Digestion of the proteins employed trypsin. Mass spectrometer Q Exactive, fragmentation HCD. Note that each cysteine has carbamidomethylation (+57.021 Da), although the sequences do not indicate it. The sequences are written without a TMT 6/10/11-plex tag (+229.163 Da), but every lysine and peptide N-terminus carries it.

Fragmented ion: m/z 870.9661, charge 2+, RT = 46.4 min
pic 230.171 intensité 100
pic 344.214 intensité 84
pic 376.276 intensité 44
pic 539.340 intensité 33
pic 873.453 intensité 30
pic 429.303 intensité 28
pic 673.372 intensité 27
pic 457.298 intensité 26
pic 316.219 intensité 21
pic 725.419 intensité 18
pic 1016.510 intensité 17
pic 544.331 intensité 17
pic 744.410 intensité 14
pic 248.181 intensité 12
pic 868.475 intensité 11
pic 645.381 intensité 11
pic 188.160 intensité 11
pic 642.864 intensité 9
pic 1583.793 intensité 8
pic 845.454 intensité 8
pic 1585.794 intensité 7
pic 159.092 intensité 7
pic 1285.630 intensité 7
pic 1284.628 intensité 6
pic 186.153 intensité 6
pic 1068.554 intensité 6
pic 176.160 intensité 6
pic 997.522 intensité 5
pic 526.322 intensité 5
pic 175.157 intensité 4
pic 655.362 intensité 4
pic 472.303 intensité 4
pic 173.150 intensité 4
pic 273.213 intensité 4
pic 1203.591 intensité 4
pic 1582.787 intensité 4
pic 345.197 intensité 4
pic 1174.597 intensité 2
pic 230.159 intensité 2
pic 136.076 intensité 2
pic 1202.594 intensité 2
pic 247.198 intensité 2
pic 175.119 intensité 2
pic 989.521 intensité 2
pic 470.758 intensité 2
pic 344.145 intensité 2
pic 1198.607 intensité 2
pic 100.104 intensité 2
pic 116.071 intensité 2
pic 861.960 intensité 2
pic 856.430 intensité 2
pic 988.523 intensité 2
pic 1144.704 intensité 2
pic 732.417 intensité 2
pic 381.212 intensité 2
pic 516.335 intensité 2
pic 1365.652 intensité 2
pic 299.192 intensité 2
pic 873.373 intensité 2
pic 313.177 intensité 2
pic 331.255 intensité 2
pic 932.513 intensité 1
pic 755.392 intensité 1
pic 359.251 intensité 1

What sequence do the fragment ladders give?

The precursor at m/z 870.9661, charge 2+, has a neutral mass of 1739.918 Da.

Here is the y series, read from the C-terminus and starting from water plus a proton (19.018):
y1 376.276: +357.258 = K(+229.16)
y2 539.340: +163.064 = Y
y3 725.419: +186.079 = W
y4 868.475: +143.056 = E(+14.02)
y5 997.522: +129.047 = E
y6 1068.554: +71.032 = A
y8 1284.628: +216.074 = a gap, perhaps D + T, or E + S
From the last y ion to the whole peptide (MH+): 456.30 = a gap, perhaps A + R, or L/I + N, or Q + V, after taking off the terminal +229.16

Starting from a proton (1.007), the b series reads from the N-terminus:
b1 344.214: +343.207 = N with the terminal +229.16
b2 457.298: +113.084 = L/I
b3 544.331: +87.033 = S
b4 673.372: +129.041 = E
b5 744.410: +71.038 = A
b6 873.453: +129.043 = E
b7 1016.510: +143.057 = E(+14.02)
b8 1202.594: +186.084 = W
b9 1365.652: +163.058 = Y
What is left from the last b ion to MH+ less water: 357.26 = K(+229.16)

We match the spectrum to NISEAEE[Methyl]WYK, calculated mass 1739.914 Da. These steps cannot tell L from I.

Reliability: 90%
Peak identities: 230.171 -> whole tag; 344.214 -> b1; 376.276 -> y1; 539.340 -> y2; 873.453 -> b6; 429.303 -> a2; 673.372 -> b4; 457.298 -> b2; 316.219 -> a1; 725.419 -> y3; 1016.510 -> b7; 544.331 -> b3; 744.410 -> b5; 868.475 -> y4; 645.381 -> a4; 845.454 -> a6; 159.092 -> immonium W; 1285.630 -> y8 iso1; 1284.628 -> y8; 1068.554 -> y6; 997.522 -> y5; 526.322 -> b3-H2O; 655.362 -> b4-H2O; 1174.597 -> a8; 136.076 -> immonium Y; 1202.594 -> b8; 344.145 -> internal AEE[Methyl]; 861.960 -> p-H2O++; 856.430 -> b6-NH3; 516.335 -> a3; 1365.652 -> b9; 359.251 -> y1-NH3